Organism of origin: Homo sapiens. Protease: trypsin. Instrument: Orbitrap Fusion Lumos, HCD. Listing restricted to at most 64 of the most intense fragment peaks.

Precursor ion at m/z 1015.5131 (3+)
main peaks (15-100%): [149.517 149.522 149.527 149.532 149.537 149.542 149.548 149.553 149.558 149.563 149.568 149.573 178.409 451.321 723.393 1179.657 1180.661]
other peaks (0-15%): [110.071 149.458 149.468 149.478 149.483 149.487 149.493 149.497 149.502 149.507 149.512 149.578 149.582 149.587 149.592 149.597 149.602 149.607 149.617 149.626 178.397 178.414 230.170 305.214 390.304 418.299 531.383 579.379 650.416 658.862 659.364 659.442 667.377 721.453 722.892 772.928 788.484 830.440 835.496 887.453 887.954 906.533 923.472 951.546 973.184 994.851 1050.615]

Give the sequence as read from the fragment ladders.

At charge 3+, a precursor m/z of 1015.5131 gives a neutral mass of 3043.517 Da.

We read the y series from the C-terminus, starting from water plus a proton (19.018):
y1 451.321: +432.303 = K(+304.21)
y2 579.379: +128.058 = Q
y3 650.416: +71.037 = A
y4 721.453: +71.037 = A
y5 835.496: +114.043 = N
y6 906.533: +71.037 = A
Beyond the last y ion, up to the whole peptide (MH+): 2137.99 = a stretch of undetermined residues

b ladder, read from the N-terminal end, beginning with a proton (1.007):
b1 418.299: +417.292 = L/I with the terminal +304.21
b2 531.383: +113.084 = L/I
b3 659.442: +128.059 = Q
b4 788.484: +129.042 = E
b5 951.546: +163.062 = Y
b6 1050.615: +99.069 = V
b7 1179.657: +129.042 = E

Given the precursor mass, the b ion at 1179.657 and the y ion at 906.533 break bonds that are 959.34 apart: a stretch of undetermined residues

Together the steps give [+304.2071]-LLQEYVE(959.34 Da)ANAAQK[+304.2071], with each open stretch written as its mass. Read L as L or I.

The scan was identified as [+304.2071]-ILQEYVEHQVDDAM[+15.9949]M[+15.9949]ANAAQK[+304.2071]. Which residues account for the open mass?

HQVDDAM[+15.9949]M[+15.9949] accounts for the 959.34 gap (calc. 959.348).
Its calculated mass is 3043.524 Da, and the precursor gives 3043.517.

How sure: secure
Labelled peaks: {"110.071": "Imm-H", "305.214": "cleaved tag", "390.304": "a1", "418.299": "b1", "451.321": "y1", "531.383": "b2", "579.379": "y2", "650.416": "y3", "658.862": "b8²⁺", "659.364": "b8²⁺ iso1", "659.442": "b3", "721.453": "y4", "722.892": "b9²⁺", "723.393": "b9²⁺ iso1", "788.484": "b4", "835.496": "y5", "887.453": "b12²⁺", "887.954": "b12²⁺ iso1", "906.533": "y6", "951.546": "b5", "1050.615": "b6", "1179.657": "b7", "1180.661": "b7 iso1"}